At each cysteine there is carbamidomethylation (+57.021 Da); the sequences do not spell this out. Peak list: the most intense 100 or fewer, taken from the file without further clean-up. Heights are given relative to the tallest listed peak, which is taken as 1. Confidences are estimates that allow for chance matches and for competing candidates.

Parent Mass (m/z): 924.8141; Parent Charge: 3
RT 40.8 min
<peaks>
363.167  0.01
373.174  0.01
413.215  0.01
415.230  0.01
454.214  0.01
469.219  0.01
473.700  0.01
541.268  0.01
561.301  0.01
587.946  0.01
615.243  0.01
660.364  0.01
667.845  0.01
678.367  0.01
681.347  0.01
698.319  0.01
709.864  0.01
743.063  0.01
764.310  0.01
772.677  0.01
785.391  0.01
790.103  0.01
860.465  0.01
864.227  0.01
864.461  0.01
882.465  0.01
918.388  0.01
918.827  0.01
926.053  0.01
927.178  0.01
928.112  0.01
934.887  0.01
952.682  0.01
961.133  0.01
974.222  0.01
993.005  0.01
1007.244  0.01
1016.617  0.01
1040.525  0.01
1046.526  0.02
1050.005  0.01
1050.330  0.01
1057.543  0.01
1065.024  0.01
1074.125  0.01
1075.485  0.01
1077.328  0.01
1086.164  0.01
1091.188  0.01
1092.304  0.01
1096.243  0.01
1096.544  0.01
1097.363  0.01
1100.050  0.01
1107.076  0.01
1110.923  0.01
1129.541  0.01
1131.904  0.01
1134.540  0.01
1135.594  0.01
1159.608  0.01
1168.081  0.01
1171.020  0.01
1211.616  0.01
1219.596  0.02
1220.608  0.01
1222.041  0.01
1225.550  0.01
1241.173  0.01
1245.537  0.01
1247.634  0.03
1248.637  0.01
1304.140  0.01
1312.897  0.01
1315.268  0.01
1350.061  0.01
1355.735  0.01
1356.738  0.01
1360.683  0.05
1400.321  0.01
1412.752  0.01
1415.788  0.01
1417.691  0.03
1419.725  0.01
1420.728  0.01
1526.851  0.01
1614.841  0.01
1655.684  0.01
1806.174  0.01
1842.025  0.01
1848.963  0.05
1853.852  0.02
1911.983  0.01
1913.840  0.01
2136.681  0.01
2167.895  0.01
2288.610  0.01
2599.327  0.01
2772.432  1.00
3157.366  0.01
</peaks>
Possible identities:
#1 ERGPEEEHLGILGPVIWAEVGDTIR, toss-up
Neutral mass: 2771.420 Da
Assignments: b8-H2O^2 473.700; y5 561.301; y6 660.364; y12^2 678.367; y9 1046.526; y10 1159.608; y12 1355.735; y12 isotope 1356.738; b12 1360.683; y13 1412.752; prec 2772.432

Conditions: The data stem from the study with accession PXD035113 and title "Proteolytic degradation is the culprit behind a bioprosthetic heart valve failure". Organism(s): Homo sapiens. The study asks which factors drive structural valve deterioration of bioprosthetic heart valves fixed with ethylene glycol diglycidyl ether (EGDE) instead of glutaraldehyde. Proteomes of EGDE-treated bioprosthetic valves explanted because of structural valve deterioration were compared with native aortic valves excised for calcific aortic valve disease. Protease used: trypsin. The data come from maXis.